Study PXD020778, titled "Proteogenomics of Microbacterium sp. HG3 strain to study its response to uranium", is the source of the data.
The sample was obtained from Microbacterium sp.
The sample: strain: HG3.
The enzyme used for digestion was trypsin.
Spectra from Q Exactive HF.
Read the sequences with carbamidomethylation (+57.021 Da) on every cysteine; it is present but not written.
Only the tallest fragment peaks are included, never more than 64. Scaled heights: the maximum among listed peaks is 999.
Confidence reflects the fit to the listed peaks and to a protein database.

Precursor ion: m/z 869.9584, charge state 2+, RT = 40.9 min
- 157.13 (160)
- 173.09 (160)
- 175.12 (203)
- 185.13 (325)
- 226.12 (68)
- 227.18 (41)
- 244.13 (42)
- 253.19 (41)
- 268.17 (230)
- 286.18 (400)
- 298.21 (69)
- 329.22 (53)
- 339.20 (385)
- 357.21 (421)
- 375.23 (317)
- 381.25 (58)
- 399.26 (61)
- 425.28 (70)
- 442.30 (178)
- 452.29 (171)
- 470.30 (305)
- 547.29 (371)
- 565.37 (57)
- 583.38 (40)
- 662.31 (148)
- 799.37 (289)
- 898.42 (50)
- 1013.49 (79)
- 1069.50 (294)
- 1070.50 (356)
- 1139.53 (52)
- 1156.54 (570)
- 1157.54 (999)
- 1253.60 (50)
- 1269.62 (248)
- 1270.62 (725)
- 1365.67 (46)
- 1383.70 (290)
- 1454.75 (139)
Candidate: LATALLSGNVHDGDTVR
Estimated confidence: secure, 99%
Chemical formula: C73H123N23O26 | Calculated mass: 1737.9010 Da | Mass error: +0.7 ppm | Explained intensity: 70% | Bonds covered: 11 of 16 | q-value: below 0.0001 | Observed mass: 1737.902 Da
Annotation:
157.13  a2
173.09  AT internal
175.12  y1
185.13  b2
226.12  ATA-18 internal
227.18  LL internal
244.13  ATA internal
268.17  b3-18
286.18  b3
298.21  ALL internal
329.22  a4
339.20  b4-18
357.21  b4
375.23  y3
399.26  TALL internal
442.30  a5
452.29  b5-18
470.30  b5
547.29  y5
565.37  b6-18
583.38  b6
662.31  y6
799.37  y7
1069.50  y10
1070.50  y10 isotope
1156.54  y11
1269.62  y12
1365.67  y13-17